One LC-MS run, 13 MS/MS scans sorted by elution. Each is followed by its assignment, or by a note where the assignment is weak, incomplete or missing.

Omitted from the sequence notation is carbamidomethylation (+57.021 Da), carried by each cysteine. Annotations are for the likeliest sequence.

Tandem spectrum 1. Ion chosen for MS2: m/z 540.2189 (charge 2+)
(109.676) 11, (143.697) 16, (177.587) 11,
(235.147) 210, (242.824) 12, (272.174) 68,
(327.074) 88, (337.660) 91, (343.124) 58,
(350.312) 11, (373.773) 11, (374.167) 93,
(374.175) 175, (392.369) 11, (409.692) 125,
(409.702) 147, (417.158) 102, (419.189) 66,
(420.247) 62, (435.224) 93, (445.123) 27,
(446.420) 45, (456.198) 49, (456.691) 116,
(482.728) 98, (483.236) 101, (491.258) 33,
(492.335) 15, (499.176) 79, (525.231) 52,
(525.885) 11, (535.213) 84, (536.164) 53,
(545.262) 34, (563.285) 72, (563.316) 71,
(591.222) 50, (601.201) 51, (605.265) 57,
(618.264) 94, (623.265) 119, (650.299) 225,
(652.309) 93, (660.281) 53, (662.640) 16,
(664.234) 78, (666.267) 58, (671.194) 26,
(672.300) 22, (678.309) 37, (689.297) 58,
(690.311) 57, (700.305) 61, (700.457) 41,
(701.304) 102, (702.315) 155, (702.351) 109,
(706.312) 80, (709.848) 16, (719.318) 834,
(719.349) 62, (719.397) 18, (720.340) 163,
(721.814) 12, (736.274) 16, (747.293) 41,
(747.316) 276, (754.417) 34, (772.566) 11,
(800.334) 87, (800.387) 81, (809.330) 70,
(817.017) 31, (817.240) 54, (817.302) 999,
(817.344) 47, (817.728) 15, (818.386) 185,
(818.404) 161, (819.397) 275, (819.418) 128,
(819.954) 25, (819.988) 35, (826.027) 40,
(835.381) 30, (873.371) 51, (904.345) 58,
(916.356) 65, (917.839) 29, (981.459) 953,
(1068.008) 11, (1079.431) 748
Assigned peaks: 650.299 -> y6, 817.302 -> y7 +S(ph), 916.356 -> y8 +V, 545.262 -> y5-H2O, 719.318 -> y7-H3PO4, 818.386 -> y8-H3PO4, 409.702 -> y8-H3PO4^2+, 419.189 -> b4-H3PO4, 605.265 -> b6-H3PO4, 706.312 -> b7-H3PO4, 235.147 -> a2, 1079.431 -> precursor
Interpretation: YVS(ph)SEGTEK [good, 95%]
Molecular formula: C42H67N10O21P; Monoisotopic mass: 1078.4220 Da; Matched intensity: 38%; From protein: Ankyrin-2 (ANK2, Q01484)

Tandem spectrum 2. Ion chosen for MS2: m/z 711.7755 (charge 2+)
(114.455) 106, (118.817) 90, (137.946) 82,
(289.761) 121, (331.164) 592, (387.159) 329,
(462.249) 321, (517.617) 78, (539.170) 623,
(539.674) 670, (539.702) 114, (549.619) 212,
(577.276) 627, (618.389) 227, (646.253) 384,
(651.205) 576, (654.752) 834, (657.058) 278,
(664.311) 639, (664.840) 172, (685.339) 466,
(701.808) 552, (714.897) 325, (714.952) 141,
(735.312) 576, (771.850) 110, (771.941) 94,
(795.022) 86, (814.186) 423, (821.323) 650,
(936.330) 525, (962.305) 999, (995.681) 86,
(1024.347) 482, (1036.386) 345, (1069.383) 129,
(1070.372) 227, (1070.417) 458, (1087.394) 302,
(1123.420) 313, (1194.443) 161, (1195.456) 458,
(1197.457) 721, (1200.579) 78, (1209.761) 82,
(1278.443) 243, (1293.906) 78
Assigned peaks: 462.249 -> y4, 577.276 -> y5 +D, 1036.386 -> y8 +TDY(ph), 1123.420 -> y9 +S, 1194.443 -> y10 +A, 654.752 -> y11^2+ +N, 387.159 -> b4, 331.164 -> y3-H2O
Interpretation: NNASTDY(ph)DLSDK [good, 90%] / NNAST(ph)DYDLSDK [speculative, 10%]
Molecular formula: C54H84N15O28P; Monoisotopic mass: 1421.5348 Da; Matched intensity: 22%; From protein: Large ribosomal subunit protein uL3 (RPL3, P39023)

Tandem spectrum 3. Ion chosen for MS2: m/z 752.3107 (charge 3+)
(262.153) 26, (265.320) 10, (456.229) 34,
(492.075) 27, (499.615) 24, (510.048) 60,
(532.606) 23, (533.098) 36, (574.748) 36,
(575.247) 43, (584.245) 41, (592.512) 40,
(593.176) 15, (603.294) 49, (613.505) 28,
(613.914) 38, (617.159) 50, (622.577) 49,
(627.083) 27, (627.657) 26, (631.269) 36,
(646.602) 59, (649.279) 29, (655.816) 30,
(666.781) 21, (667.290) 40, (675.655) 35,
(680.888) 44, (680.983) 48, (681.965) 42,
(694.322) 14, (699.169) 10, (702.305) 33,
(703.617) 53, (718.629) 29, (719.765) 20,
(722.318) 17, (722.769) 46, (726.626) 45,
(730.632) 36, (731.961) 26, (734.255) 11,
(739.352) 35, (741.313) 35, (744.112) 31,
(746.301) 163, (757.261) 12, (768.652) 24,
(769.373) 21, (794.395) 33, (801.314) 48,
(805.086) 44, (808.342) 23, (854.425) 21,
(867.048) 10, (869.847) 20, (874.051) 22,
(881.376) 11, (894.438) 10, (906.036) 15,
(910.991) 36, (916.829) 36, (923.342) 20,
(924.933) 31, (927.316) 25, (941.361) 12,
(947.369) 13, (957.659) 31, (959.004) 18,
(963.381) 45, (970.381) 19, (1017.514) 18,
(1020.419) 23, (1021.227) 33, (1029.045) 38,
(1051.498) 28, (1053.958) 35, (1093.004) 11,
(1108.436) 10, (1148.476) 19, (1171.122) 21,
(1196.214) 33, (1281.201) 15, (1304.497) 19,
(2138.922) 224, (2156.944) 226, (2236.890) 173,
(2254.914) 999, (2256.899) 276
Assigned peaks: 262.153 -> y2 +SR, 456.229 -> y4 +HG, 1148.476 -> y10, 574.748 -> y10^2+, 666.781 -> y12^2+ +PS, 963.381 -> y17^2+, 923.342 -> b8, 1020.419 -> b9 +P, 739.352 -> y7-NH3, 1304.497 -> b12-H3PO4, 746.301 -> precursor-H2O^3+, 2254.914 -> precursor, 575.247 -> y10^2+ M+1
Interpretation: ESLSTHTS(ph)PSQS(ph)PNSVHGSR [speculative, 30%] / ESLS(ph)THTSPSQS(ph)PNSVHGSR [speculative, 25%] / ESLST(ph)HTSPSQS(ph)PNSVHGSR [speculative, 15%] / ESLSTHT(ph)SPSQS(ph)PNSVHGSR [speculative, 5%] / none of these [speculative, 25%]

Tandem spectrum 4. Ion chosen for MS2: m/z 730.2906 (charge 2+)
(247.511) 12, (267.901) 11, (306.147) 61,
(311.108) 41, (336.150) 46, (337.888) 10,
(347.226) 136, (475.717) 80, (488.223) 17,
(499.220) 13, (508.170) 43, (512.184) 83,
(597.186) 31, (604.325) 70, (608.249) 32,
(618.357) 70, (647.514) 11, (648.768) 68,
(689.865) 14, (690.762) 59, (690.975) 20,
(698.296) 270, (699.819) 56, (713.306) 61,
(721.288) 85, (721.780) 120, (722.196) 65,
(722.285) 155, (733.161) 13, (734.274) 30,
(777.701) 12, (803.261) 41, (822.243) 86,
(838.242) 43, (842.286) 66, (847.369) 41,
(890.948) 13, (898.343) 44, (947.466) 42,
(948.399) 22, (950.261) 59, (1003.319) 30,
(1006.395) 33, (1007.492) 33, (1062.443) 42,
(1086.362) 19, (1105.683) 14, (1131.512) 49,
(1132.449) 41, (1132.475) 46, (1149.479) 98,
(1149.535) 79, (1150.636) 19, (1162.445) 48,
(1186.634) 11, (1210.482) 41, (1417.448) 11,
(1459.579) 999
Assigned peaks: 347.226 -> y3 +LSK, 604.325 -> y5 +EQ, 847.369 -> y6 +Y(ph), 948.399 -> y7 +T, 1062.443 -> y8 +N, 1149.479 -> y9 +S, 648.768 -> y10^2+ +M(ox), 311.108 -> b2 +YM(ox), 512.184 -> b4 +SN, 1132.449 -> y9-NH3, 838.242 -> b6-H2O, 1162.445 -> b9-CH4SO, 698.296 -> precursor-CH4SO^2+, 721.288 -> precursor-H2O^2+, 721.780 -> precursor-NH3^2+, 1459.579 -> precursor, 722.285 -> precursor-NH3^2+ M+1
Interpretation: YM(ox)SNTY(ph)EQLSK [firm, 99%]
Molecular formula: C59H91N14O25PS; Monoisotopic mass: 1458.5738 Da; Matched intensity: 61%; From protein: Ubiquitin carboxyl-terminal hydrolase 4 (USP4, Q13107)

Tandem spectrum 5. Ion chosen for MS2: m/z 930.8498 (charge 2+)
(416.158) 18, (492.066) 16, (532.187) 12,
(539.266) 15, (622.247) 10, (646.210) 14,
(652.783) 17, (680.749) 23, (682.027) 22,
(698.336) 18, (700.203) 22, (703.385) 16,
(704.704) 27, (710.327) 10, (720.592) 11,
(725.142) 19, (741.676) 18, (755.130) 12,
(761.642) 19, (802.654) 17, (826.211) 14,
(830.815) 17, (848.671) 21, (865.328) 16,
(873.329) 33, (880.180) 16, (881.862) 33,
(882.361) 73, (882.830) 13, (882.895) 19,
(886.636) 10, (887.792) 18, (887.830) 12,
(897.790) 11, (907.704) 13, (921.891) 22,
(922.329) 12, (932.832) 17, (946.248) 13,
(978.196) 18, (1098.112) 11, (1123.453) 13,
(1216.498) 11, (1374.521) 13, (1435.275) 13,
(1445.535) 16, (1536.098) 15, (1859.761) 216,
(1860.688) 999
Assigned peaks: 703.385 -> y6, 1445.535 -> y12, 416.158 -> b3 +HDY, 646.210 -> b5 +DD, 881.862 -> precursor-H3PO4^2+, 922.329 -> precursor-NH3^2+, 1860.688 -> precursor
Interpretation: HDYDDS(ph)SEEQSAEIR [speculative, 30%] / HDYDDSS(ph)EEQSAEIR [speculative, 20%] / HDYDDSSEEQS(ph)AEIR [speculative, 5%] / none of these [tentative, 45%]

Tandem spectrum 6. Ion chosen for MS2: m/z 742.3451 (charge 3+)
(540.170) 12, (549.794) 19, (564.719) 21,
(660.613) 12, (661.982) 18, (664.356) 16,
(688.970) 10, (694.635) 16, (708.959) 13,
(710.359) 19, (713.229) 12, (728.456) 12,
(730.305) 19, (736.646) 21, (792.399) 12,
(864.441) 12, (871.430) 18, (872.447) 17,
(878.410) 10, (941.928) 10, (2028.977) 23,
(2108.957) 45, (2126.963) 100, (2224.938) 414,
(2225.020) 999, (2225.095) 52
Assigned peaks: 871.430 -> y8, 549.794 -> y10^2+ +VK, 792.399 -> y14^2+, 2225.020 -> precursor
Interpretation: S(ph)RSGSSQELDVKPSASPQER [speculative, 20%] / SRS(ph)GSSQELDVKPSASPQER [speculative, 15%] / SRSGSS(ph)QELDVKPSASPQER [speculative, 10%] / SRSGS(ph)SQELDVKPSASPQER [speculative, 10%] / none of these [tentative, 45%]

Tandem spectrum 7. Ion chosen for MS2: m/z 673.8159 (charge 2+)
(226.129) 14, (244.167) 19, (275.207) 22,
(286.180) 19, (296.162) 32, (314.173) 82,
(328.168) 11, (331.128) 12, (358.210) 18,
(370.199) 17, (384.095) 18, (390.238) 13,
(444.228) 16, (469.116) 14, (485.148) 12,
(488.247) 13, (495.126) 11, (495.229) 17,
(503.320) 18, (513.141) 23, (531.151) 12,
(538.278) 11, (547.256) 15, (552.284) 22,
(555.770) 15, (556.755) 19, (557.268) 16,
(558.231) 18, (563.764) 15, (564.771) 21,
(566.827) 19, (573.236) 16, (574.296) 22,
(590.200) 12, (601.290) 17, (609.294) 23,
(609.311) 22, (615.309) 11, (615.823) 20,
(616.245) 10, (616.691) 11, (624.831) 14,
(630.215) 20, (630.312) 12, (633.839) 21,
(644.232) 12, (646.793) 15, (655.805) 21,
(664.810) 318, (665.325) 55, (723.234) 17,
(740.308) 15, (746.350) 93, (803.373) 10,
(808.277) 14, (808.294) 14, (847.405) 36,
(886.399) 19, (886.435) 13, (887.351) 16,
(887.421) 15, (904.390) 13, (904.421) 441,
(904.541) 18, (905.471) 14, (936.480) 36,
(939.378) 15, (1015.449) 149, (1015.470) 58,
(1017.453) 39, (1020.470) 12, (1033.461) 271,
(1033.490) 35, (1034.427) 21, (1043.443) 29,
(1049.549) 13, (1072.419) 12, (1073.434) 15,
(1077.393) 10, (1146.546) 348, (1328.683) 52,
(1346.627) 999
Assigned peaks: 275.207 -> y2 +KK, 390.238 -> y3 +D, 503.320 -> y4 +I, 746.350 -> y5 +Y(ph), 847.405 -> y6 +T, 904.421 -> y7 +G, 1033.461 -> y8 +E, 1146.546 -> y9 +I, 609.294 -> y10^2+ +A, 314.173 -> b3 +EAI, 601.290 -> b6 +EGT, 1072.419 -> b9 +Y(ph)ID, 886.399 -> y7-H2O, 1015.449 -> y8-H2O, 564.771 -> y9-H2O^2+, 296.162 -> b3-H2O, 939.378 -> b8-H2O, 286.180 -> a3, 624.831 -> precursor-H3PO4^2+, 664.810 -> precursor-H2O^2+, 1346.627 -> precursor, 531.151 -> int. EGTY(ph)
Interpretation: EAIEGTY(ph)IDKK [firm, 99%]
Molecular formula: C56H92N13O23P; Monoisotopic mass: 1345.6167 Da; Matched intensity: 72%; From protein: Small ribosomal subunit protein uS17 (RPS11, P62280)

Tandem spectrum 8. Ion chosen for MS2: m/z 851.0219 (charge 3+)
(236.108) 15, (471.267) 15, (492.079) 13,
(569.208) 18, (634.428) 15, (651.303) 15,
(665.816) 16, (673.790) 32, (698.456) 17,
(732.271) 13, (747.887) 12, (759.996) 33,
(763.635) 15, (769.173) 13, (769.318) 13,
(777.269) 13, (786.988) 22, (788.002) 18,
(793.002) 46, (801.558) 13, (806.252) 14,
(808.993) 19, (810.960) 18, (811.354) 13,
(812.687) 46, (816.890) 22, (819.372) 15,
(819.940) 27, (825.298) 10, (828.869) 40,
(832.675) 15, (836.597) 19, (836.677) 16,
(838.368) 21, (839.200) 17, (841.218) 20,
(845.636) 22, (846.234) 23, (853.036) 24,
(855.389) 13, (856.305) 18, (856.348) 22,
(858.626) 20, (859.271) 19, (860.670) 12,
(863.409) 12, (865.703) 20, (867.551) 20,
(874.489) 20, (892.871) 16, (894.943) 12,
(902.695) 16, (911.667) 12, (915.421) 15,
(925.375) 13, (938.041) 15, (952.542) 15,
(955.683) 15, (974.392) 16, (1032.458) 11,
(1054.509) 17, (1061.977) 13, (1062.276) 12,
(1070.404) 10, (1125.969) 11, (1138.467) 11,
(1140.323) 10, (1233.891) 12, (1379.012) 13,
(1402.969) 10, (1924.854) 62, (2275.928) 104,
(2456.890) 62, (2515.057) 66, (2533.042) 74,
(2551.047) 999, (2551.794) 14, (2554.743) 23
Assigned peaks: 1924.854 -> y19, 2275.928 -> y22 +PSS(ph), 1138.467 -> y22^2+, 793.002 -> y23^3+ +T, 825.298 -> b8, 1070.404 -> b11 +GTS, 974.392 -> b20^2+, 2551.047 -> precursor
Interpretation: SSTPSS(ph)PTGTSSSDSGGHHIGWGER [tentative, 40%] / SSTPS(ph)SPTGTSSSDSGGHHIGWGER [speculative, 15%] / none of these [tentative, 45%]

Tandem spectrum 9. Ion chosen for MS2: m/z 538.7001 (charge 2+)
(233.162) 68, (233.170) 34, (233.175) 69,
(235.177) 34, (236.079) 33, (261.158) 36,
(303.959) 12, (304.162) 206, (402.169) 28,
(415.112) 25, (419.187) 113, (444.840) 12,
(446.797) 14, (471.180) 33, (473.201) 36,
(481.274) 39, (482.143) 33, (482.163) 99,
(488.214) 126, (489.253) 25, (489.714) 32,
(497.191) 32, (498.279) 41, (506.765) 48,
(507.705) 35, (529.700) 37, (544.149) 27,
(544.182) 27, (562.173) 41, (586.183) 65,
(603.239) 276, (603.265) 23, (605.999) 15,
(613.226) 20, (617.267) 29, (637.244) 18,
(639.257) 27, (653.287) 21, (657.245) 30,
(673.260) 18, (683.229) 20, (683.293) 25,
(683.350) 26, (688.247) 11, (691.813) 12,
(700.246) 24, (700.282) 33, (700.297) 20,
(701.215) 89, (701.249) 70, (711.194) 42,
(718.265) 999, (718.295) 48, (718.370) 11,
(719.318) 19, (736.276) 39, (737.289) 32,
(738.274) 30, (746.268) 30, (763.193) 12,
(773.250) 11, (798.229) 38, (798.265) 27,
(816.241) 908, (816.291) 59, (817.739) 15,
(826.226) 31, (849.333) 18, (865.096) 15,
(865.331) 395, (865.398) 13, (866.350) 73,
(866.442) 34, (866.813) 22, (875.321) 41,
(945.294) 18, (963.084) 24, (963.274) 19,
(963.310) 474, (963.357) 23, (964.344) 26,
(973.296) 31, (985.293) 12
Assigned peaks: 304.162 -> y2 +ER, 419.187 -> y3 +D, 586.183 -> y4 +S(ph), 701.215 -> y5 +D, 816.241 -> y6 +D, 963.310 -> y7 +F, 482.163 -> y7^2+, 261.158 -> b2 +LF, 773.250 -> b6, 402.169 -> y3-NH3, 488.214 -> y4-H3PO4, 603.239 -> y5-H3PO4, 718.265 -> y6-H3PO4, 798.229 -> y6-H2O, 865.331 -> y7-H3PO4, 945.294 -> y7-H2O, 473.201 -> b4-H2O, 233.162 -> a2, 489.714 -> precursor-H3PO4^2+, 529.700 -> precursor-H2O^2+
Interpretation: LFDDS(ph)DER [firm, 99%]
Molecular formula: C41H62N11O21P; Monoisotopic mass: 1075.3859 Da; Matched intensity: 69%; From protein: 17S U2 SnRNP complex component HTATSF1 (HTATSF1, O43719)

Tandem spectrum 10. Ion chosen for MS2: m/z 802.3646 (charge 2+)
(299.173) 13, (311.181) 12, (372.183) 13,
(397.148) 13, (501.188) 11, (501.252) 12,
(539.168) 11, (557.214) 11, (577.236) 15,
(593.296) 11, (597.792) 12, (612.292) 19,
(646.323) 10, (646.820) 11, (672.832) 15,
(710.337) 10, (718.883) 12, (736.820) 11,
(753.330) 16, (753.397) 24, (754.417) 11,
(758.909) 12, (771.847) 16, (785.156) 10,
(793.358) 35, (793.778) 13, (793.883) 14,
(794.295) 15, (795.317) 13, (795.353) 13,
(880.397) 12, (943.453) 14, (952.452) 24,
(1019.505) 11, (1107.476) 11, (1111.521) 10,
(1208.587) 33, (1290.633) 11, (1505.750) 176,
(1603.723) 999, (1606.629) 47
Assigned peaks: 952.452 -> y8, 397.148 -> b3 +SKT(ph), 1290.633 -> y12-H3PO4, 299.173 -> b3-H3PO4, 577.236 -> b5-H2O, 793.358 -> precursor-H2O^2+, 1603.723 -> precursor
Interpretation: SKT(ph)PTGPELDTSYK [tentative, 50%] / S(ph)KTPTGPELDTSYK [speculative, 10%] / none of these [tentative, 40%]

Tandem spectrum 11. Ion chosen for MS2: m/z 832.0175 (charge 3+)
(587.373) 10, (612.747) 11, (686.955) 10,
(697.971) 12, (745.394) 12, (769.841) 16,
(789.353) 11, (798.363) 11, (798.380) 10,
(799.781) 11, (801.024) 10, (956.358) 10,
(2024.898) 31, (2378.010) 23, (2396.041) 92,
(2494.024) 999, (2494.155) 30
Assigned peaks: 769.841 -> y14^2+, 2024.898 -> y19, 956.358 -> b10, 2494.024 -> precursor
Interpretation: TGSGS(ph)PFAGNS(ph)PAREGEQDAASLK [speculative, 25%] / TGSGS(ph)PFAGNSPAREGEQDAAS(ph)LK [speculative, 10%] / TGS(ph)GSPFAGNS(ph)PAREGEQDAASLK [speculative, 10%] / T(ph)GSGSPFAGNS(ph)PAREGEQDAASLK [speculative, 5%] / none of these [tentative, 50%]

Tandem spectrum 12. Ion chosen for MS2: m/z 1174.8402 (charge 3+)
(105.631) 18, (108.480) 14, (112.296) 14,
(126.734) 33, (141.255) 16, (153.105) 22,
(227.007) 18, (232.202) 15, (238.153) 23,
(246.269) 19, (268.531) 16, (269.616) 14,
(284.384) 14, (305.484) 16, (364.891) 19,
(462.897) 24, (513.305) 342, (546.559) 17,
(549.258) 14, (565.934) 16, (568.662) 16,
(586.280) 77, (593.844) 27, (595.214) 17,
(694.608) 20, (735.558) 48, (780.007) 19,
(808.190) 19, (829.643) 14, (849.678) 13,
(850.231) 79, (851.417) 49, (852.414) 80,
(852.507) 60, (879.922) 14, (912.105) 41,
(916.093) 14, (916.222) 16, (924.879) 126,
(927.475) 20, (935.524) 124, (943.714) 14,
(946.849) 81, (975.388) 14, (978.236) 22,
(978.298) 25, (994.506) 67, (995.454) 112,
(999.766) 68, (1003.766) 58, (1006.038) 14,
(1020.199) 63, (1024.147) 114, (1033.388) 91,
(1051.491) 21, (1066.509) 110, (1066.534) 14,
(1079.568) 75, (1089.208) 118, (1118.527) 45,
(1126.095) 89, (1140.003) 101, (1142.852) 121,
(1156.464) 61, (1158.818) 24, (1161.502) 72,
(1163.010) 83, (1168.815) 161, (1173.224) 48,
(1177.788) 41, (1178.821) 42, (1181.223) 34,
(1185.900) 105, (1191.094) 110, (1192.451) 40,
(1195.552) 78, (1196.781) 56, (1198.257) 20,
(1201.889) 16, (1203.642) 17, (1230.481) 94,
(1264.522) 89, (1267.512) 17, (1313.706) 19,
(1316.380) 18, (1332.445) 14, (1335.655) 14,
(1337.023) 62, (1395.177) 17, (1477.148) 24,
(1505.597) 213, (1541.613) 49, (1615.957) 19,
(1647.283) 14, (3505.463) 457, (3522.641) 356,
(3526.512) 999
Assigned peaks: 586.280 -> y5, 851.417 -> y8 +PAP, 995.454 -> y10 +GS, 1066.509 -> y11 +A, 1195.552 -> y12 +E, 924.879 -> y17^2+, 1505.597 -> y28^2+, 513.305 -> b5, 1264.522 -> b23^2+, 1168.815 -> precursor-H2O^3+
Interpretation: QVLTAPGS(ph)AGQPRSEDEDS(ph)LEEAGSPAPGPCPR [speculative, 35%] / QVLTAPGS(ph)AGQPRS(ph)EDEDSLEEAGSPAPGPCPR [speculative, 15%] / QVLTAPGSAGQPRS(ph)EDEDS(ph)LEEAGSPAPGPCPR [speculative, 10%] / none of these [tentative, 40%]

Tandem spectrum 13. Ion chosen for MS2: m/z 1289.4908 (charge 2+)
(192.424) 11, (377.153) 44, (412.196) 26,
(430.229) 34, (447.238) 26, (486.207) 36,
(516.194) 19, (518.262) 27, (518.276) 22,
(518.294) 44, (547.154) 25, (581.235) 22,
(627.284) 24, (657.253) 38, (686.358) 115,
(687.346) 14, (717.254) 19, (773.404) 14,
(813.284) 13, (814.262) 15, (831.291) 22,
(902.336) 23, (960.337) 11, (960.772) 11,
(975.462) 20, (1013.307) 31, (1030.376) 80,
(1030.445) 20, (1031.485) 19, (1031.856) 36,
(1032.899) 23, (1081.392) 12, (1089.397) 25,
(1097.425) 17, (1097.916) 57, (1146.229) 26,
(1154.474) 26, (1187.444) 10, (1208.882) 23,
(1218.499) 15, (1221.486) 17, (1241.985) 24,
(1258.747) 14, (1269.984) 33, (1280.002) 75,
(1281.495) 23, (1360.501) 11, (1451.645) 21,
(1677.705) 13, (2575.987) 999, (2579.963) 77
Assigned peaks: 447.238 -> y3 +WNK, 518.276 -> y4 +A, 686.358 -> y6 +PA, 773.404 -> y7 +S, 975.462 -> y9 +DS, 1218.499 -> y10 +Y(ph), 1032.899 -> y19^2+, 1097.425 -> y20^2+ +E, 831.291 -> b7, 902.336 -> b8 +A, 1030.376 -> b10 +GA, 1360.501 -> b13 +SNE, 813.284 -> b7-H2O, 814.262 -> b7-NH3
Interpretation: (pyro)-QCLEDSDAGASNEY(ph)DSSPAAWNK [firm, 98%]
Molecular formula: C103H149N28O46PS; Monoisotopic mass: 2576.9639 Da; Matched intensity: 17%; From protein: ATP-dependent DNA helicase Q1 (RECQL, P46063)

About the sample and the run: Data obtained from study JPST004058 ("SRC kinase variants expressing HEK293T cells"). The sample was obtained from Homo sapiens. Recorded for this sample: strain: HEK293T; material: cell lysate; extract: TiO2 phosphopeptide enrichment. Digestion: trypsin.